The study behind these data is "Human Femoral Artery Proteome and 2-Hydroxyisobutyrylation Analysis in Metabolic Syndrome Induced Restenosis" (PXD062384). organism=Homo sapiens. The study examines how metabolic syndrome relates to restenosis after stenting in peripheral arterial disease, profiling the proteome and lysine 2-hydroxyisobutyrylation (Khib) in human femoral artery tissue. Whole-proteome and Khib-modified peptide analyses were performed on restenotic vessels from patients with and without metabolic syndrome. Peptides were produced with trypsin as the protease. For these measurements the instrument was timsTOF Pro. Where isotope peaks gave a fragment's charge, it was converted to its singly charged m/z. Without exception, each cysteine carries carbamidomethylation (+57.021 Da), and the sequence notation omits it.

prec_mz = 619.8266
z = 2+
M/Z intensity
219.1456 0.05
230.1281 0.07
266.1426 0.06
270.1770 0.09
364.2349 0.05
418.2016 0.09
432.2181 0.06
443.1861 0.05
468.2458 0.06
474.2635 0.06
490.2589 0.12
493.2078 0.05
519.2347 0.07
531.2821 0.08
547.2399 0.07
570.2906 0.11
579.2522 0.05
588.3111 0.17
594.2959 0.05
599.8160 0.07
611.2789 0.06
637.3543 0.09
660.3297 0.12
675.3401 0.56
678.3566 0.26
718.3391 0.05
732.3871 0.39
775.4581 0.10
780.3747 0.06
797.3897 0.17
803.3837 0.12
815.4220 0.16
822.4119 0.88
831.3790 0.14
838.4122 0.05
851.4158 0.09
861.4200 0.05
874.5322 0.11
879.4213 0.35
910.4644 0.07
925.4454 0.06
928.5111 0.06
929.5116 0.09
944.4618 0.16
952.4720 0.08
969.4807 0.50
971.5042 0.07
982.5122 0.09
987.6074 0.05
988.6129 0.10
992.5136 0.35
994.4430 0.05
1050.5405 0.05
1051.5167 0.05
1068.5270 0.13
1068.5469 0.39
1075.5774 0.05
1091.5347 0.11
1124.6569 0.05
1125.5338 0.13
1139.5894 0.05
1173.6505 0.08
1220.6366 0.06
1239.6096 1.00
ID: VAVFFSNTPTR, probability 0.90
Mods: none
Formula: C57H87N15O16
Cleavages seen: 7 of 10
Organism: Homo sapiens
Order taken from the database: T8-R11
Fragment annotation:
y(7): 822.4119
y(6): 675.3401
y(8): 969.4807
y(9): 1068.5469
y(5): 588.3111
y(10)++: 570.2906
b(3): 270.1770
y(4): 474.2635
y(9)-H2O: 1050.5405
y(10): 1139.5894
y(9)-NH3: 1051.5167